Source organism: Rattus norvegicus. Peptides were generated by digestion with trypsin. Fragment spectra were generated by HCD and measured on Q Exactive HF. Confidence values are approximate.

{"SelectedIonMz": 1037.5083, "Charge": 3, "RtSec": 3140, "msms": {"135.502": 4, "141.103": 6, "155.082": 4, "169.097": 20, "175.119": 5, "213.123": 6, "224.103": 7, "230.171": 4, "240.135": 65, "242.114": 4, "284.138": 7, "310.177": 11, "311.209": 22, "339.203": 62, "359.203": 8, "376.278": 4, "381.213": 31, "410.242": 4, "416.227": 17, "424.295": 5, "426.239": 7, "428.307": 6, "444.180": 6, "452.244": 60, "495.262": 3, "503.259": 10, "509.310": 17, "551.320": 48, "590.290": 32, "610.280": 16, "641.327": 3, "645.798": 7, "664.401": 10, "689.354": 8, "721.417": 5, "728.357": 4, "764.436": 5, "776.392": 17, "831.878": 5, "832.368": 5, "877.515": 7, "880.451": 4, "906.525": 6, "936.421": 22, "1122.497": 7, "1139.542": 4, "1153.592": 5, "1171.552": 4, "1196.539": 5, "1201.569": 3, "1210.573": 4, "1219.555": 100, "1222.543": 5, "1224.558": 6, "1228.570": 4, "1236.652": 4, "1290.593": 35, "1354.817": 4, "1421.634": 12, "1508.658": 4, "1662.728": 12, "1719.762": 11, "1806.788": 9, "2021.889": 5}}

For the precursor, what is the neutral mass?
3109.503 Da, where the mass equals 3 times (m/z − 1.00728).

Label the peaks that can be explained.
175.119 y1
359.203 y3
416.227 y4
503.259 y5
590.290 y6
689.354 y7
776.392 y8
936.421 y9
1122.497 y10
1219.555 y11
610.280 y11^2+
1290.593 y12
645.798 y12^2+
1421.634 y13
1508.658 y14
1662.728 y16
831.878 y16^2+
1719.762 y17
1806.788 y18
2021.889 y20
213.123 b2
310.177 b3
381.213 b4
452.244 b5
551.320 b6
664.401 b7
721.417 b8
141.103 internal-PA-CO
155.082 internal-GP
169.097 internal-PA
224.103 internal-GPS-H2O
240.135 internal-PAA
242.114 internal-GPS
284.138 internal-PW
339.203 internal-VPAA
509.310 internal-PAAVLG

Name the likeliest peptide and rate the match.
[Acetyl]-AVPAAVLGPSALSQSGPGSMAPWC[Carbamidomethyl]SVSSGPSR
ID confidence: 0.99

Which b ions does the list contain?
b2, b3, b4, b5, b6, b7 and b8.

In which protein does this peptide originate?
THO complex subunit 3 (Thoc3, A0ABZ3NNN9), residues 48 to 79.